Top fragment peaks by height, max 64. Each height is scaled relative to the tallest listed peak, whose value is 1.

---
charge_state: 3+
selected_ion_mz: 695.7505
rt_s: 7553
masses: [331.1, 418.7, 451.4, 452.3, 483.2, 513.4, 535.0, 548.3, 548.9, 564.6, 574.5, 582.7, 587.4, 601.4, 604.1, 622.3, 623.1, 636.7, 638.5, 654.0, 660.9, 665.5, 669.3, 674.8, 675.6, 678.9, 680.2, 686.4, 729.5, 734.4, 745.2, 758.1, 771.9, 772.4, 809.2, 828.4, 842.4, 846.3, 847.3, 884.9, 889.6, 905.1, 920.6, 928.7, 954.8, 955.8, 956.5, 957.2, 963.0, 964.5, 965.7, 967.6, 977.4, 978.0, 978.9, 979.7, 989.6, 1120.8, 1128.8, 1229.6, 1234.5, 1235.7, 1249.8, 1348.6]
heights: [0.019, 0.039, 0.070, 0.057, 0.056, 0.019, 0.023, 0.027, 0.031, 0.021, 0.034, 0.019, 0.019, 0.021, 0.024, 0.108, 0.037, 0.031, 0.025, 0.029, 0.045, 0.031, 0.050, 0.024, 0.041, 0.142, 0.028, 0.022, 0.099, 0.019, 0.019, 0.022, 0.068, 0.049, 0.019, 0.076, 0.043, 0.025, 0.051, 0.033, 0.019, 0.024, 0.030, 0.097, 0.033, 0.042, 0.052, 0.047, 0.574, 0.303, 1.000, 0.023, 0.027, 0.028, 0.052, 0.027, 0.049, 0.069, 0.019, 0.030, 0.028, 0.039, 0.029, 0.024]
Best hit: [TMTpro]-K[TMTpro]VEMFLGELLAAR
Confidence in the match: 99%
Modifications: a TMTpro tag on the N-terminus and a TMTpro tag on K1
Formula: C83[13C]14H163N19[15N]4O24S
Error: -0.8 ppm
Backbone bonds with an ion: 6 of 12
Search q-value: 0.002
Protein: Nesprin-1 (Syne1, Q6ZWR6)
Position in protein: 2557-2569
Protein's organism: Mus musculus
Assigned peaks:
622.3 → b5++
678.9 → b6++
729.5 → y7+
842.4 → y8+
920.6 → b11++
965.7 → b3+
989.6 → y9+
1120.8 → y10+
1249.8 → y11+

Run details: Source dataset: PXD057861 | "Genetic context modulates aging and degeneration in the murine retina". organism=Mus musculus. Experimental condition: material: retina; mixed conditions: nine mouse strains at 4, 12 and 18 months, both sexes, plus pooled carrier channel. Digestion protease: trypsin. How were the spectra acquired? On Orbitrap Eclipse, using CID. Low-resolution MS/MS; allow 0.5 m/z on fragment masses.